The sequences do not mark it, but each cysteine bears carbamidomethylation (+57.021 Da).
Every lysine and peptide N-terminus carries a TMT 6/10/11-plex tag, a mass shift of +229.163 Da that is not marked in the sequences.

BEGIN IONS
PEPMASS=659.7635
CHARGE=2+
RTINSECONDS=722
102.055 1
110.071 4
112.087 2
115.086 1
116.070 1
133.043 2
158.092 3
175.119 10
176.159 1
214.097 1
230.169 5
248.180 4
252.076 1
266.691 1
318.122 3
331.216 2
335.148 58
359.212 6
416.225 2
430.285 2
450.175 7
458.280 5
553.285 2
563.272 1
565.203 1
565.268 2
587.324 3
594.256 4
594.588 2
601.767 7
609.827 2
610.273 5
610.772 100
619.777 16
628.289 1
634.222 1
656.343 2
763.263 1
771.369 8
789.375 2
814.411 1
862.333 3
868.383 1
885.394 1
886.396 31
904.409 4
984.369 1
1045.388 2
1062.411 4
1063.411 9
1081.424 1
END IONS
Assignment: EVES(ph)DDCR, probability 0.98
Modifications: phosphorylation on S4
Calculated monoisotopic mass: 1317.5111 Da
Intensity explained: 76%
Species: Danio rerio
Fragment annotation:
y1+: 175.119
y2+: 335.148
y3+: 450.175
y4+: 565.203
b1+: 359.212
b2+: 458.280
b3+: 587.324
b6+: 984.369
y1-NH3+: 158.092
y2-NH3+: 318.122
y5-H3PO4+: 634.222
y6-H3PO4+: 763.263
y7-H3PO4+: 862.333
b4-H3PO4+: 656.343
b5-H3PO4+: 771.369
b6-H3PO4+: 886.396
a1+: 331.216
a2+: 430.285
p-H3PO4++: 610.772
Imm-E: 102.055
Imm-R-NH3: 112.087
Imm-C(cam): 133.043
cleaved tag: 230.169

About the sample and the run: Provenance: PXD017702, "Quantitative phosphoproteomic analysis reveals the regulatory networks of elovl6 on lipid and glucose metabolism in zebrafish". In terms of species, the sample is from Danio rerio. Sample conditions: material: liver; extract: IMAC phosphopeptide enrichment; tmt mix: wild type and elovl6 knockout livers. Proteolytic enzyme: trypsin. Instrument: Q Exactive Plus (fragmentation by HCD).